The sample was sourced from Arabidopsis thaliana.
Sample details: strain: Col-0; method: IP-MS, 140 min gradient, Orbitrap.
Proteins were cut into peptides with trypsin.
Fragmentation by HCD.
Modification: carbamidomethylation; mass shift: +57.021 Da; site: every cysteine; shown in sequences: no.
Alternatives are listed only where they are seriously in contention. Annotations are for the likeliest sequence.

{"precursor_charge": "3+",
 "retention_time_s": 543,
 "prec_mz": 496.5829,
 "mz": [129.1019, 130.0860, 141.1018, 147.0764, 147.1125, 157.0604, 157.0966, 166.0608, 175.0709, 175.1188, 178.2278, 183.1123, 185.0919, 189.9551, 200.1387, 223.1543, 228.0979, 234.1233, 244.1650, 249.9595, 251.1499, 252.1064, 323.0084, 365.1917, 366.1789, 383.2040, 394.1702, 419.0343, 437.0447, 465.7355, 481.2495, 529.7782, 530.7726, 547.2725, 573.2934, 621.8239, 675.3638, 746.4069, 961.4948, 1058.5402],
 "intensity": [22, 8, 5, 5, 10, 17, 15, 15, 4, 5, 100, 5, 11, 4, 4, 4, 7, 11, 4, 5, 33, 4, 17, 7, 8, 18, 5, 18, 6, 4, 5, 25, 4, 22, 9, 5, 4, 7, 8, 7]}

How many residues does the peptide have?
It has 15 residues.

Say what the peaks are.
ion	m/z
y_1-H2O	129.1019
y_1-NH3	130.0860
a_2	147.0764
y_1	147.1125
b_2-H2O	157.0604
b_2	175.0709
b_3-H2O	228.0979
y_7-NH3(2+)	365.1917
y_9(2+)	481.2495
y_10(2+)	529.7782
y_5	547.2725
y_11(2+)	573.2934
y_12(2+)	621.8239
y_6	675.3638
y_7	746.4069
y_9	961.4948
y_10	1058.5402

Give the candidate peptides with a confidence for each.
* SSAPSPSQAKPSSEK (0.99)

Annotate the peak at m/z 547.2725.
The identity of the m/z 547.2725 peak is y_5: the last 5 residues (PSSEK), charge 1+.

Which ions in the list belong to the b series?
b2.

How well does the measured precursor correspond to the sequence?
Using the theoretical m/z of 496.5827, one obtains an error of +0.3 ppm.